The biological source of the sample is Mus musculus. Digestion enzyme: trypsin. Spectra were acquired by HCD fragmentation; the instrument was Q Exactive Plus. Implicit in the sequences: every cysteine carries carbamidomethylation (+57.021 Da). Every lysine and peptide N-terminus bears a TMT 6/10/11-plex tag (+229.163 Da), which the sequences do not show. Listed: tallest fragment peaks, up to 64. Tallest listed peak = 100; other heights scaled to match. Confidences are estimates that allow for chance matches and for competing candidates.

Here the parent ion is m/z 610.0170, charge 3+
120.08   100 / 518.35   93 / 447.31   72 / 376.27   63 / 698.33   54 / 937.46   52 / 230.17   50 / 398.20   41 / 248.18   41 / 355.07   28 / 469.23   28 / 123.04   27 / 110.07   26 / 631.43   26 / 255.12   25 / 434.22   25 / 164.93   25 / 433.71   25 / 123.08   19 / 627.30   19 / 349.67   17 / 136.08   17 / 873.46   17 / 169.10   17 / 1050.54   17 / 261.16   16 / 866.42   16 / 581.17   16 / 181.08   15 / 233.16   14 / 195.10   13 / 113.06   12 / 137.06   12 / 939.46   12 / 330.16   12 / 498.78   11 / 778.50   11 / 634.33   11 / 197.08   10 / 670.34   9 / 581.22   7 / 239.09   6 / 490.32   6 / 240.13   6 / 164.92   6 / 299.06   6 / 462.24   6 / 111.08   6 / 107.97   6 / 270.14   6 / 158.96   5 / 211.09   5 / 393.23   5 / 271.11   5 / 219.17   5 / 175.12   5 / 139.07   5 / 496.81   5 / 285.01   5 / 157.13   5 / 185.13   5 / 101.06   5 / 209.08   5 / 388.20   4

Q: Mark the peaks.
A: immonium F (120.08) | immonium Y (136.08) | internal-AL-28 (157.13) | internal-AP (169.10) | internal-AL (185.13) | cleaved tag (230.17) | internal-LF-28 (233.16) | internal-APA (240.13) | internal-LF (261.16) | y1 (376.27) | b1 (393.23) | y2 (447.31) | y3 (518.35) | b3 (627.30) | y4 (631.43) | b4-64 (634.33) | a4 (670.34) | b4 (698.33) | y5 (778.50) | b6 (866.42) | b7-64 (873.46) | b7 (937.46) | b8 (1050.54)

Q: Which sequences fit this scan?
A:
1. YSM(ox)APAALFLAAK 0.99

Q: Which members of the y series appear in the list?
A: y1, y2, y3, y4 and y5.

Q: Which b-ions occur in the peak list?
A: b1, b3, b4, b6, b7 and b8.

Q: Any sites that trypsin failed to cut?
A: The peptide contains none.

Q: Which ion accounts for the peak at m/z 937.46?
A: The m/z 937.46 peak is b7, meaning the first 7 residues (YSMAPAA), charge 1+.